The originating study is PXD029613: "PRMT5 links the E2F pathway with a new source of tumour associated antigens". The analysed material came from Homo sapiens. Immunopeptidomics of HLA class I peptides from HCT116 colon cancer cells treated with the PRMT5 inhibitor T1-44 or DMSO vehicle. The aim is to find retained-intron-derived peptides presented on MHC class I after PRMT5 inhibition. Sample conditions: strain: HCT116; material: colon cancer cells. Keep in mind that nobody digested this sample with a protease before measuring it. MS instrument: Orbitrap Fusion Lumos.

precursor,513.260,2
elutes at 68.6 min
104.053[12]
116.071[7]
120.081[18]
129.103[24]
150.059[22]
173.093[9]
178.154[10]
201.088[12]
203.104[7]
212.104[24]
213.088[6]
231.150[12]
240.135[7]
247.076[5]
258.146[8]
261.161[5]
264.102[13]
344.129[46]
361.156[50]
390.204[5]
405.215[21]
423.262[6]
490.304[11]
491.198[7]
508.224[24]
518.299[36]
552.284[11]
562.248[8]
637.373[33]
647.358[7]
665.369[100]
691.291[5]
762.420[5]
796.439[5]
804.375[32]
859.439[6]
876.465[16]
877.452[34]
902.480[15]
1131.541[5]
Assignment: KEFIFPNM
Confidence in the match: high, 99%
Mods: none
Molecular formula: C49H72N10O12S
Bond coverage: 6 of 7
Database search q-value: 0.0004
Protein match: Protein Tob1 (TOB1, P50616)
Interpreted peaks:
104.053,immonium M
120.081,immonium F
150.059,y(1)+
212.104,PN internal
240.135,b(2)-H2O+
247.076,y(2)-NH3+
258.146,b(2)+
261.161,FI internal
264.102,y(2)+
344.129,y(3)-NH3+
361.156,y(3)+
390.204,EFI internal
405.215,b(3)+
490.304,a(4)+
491.198,y(4)-NH3+
508.224,y(4)+
518.299,b(4)+
637.373,a(5)+
647.358,b(5)-H2O+
665.369,b(5)+
762.420,b(6)+
859.439,b(7)-NH3+
876.465,b(7)+